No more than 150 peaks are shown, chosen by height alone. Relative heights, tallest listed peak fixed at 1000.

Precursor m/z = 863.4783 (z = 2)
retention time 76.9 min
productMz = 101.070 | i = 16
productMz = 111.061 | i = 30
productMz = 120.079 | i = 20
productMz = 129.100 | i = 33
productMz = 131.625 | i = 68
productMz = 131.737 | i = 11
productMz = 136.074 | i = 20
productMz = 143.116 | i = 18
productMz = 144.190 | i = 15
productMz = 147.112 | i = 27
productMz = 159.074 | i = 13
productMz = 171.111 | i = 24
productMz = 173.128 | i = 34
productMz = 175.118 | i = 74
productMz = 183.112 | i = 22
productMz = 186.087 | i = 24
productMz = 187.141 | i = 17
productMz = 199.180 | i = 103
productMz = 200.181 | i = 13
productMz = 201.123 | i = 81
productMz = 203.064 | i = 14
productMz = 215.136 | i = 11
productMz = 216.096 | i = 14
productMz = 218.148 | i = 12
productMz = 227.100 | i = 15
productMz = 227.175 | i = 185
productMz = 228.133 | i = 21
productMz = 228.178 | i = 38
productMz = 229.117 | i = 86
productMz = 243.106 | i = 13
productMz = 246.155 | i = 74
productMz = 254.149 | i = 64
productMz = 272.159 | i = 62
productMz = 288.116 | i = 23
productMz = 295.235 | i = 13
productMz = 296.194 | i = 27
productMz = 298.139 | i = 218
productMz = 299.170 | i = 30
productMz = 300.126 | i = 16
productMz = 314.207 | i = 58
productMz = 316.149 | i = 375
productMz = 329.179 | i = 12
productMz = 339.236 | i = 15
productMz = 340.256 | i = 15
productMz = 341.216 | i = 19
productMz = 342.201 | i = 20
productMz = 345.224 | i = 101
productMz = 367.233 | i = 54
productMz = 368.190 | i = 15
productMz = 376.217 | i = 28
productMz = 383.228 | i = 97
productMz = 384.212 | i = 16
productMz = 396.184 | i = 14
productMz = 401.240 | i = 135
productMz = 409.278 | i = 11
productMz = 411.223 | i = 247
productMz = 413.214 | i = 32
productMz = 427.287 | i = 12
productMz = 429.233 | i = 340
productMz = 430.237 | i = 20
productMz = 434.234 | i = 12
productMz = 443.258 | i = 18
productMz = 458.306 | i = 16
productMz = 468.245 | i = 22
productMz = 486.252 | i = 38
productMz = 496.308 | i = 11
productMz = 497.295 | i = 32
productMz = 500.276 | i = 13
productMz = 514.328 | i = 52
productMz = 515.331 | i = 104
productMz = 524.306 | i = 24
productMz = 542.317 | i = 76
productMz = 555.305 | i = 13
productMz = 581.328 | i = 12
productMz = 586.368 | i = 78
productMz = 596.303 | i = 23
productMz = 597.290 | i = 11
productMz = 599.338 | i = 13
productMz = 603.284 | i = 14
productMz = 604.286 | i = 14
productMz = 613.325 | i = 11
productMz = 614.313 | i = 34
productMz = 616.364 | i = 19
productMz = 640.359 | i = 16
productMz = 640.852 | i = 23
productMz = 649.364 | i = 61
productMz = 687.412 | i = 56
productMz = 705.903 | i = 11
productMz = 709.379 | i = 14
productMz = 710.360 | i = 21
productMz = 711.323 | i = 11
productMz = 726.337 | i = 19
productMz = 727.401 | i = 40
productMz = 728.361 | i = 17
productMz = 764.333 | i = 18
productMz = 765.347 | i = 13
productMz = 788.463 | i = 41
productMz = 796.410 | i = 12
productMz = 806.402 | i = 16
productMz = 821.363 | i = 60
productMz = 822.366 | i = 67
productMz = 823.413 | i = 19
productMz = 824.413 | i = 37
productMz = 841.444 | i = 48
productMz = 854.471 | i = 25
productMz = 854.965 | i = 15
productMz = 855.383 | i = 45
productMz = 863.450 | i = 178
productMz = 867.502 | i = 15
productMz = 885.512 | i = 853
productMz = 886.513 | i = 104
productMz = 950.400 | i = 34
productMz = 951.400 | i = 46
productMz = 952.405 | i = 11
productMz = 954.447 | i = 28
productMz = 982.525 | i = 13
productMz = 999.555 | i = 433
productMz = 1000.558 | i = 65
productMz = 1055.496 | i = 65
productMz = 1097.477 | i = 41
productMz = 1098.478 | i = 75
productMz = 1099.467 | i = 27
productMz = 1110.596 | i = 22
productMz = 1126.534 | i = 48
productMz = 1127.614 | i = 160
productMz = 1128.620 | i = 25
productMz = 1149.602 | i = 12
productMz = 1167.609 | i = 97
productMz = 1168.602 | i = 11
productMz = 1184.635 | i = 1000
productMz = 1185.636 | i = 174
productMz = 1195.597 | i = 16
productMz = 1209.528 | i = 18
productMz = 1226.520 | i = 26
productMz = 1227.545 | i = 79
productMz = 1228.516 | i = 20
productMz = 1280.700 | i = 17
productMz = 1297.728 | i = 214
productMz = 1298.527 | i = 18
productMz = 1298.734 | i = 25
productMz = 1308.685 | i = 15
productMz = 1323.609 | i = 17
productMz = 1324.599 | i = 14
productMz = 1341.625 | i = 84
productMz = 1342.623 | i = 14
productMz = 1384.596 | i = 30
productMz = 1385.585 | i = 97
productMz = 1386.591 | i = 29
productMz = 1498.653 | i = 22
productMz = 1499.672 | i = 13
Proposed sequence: IDSLIGQNPTTAGIVAR (confidence 99%)
Mods: none; Chemical formula: C74H128N22O25; Precursor mass error: -0.0 ppm; Explained intensity: 71%; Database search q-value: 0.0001; Order not fixed by the main ion series: I1-D2
Assignments: imm. Q = 101.07; IG-CO internal = 143.12; IG internal = 171.11; y1 = 175.12; GQ internal = 186.09; LI-CO internal = 199.18; a2 = 201.12; DS internal = 203.06; LI internal = 227.18; LI internal isotope = 228.18; b2 = 229.12; QN internal = 243.11; y2 = 246.16; SLI-H2O internal = 296.19; b3-H2O = 298.14; IGQ internal = 299.17; SLI internal = 314.21; b3 = 316.15; AGIV internal = 341.22; y3 = 345.22; a4 = 401.24; b4-H2O = 411.22; IGQN internal = 413.21; b4 = 429.23; b4 isotope = 430.24; y9++ = 443.26; y4 = 458.31; y10++ = 500.28; y5 = 515.33; b5-H2O = 524.31; b5 = 542.32; y11-H2O++ = 555.31; b6-H2O = 581.33; y6 = 586.37; b6 = 599.34; y13-H2O++ = 640.36; y13-NH3++ = 640.85; y13++ = 649.36; y7 = 687.41; y14++ = 705.90; b7-H2O = 709.38; b7 = 727.40; y8 = 788.46; b8-NH3 = 824.41; b8 = 841.44; p-H2O++ = 854.47; y9-H2O = 867.50; y9 = 885.51; y9 isotope = 886.51; y10-NH3 = 982.53; y10 = 999.56; y10 isotope = 1000.56; y11-NH3 = 1110.60; y11 = 1127.61; y11 isotope = 1128.62; y12-NH3 = 1167.61; y12-NH3 isotope = 1168.60; y12 = 1184.64; y12 isotope = 1185.64; y13-NH3 = 1280.70; y13 = 1297.73; y13 isotope = 1298.73

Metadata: The sample derives from Marchantia polymorpha. Sample conditions: run type: fraction series; material: thallus with rhizoids; pooled conditions: Tak-1, Tak-2, Mpfer-1, Mpmri-1; extract: strong cation exchange fractionation; fraction: SCX fraction 5. The digest was prepared with trypsin. MS2 spectra: HCD, acquired on Q Exactive Plus.